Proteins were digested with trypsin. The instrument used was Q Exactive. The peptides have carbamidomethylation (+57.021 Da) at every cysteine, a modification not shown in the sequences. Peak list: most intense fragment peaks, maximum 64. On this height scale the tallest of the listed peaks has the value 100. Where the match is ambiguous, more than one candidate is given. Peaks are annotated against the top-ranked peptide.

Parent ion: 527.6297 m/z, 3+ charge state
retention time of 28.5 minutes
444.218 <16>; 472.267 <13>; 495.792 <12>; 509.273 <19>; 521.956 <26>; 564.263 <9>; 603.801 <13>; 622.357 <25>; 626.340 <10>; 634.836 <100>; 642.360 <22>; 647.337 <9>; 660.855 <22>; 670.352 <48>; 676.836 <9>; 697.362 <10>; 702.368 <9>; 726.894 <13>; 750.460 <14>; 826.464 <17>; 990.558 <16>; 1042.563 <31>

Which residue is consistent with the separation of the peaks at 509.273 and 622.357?
The residue mass of leucine or isoleucine (L/I) is 113.084, which matches the gap of 113.084.

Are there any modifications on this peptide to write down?
Negative.

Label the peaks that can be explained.
509.273 -> y5+, 622.357 -> y6+, 750.460 -> y7+, 1042.563 -> y9+, 634.836 -> y11++, 670.352 -> y12++, 726.894 -> y13++, 521.956 -> p-NH3+++

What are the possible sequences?
KLAPEYEKLGASFK - confident

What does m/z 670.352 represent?
The ion observed at m/z 670.352 is y12++. It represents the last 12 residues (APEYEKLGASFK), charge 2+.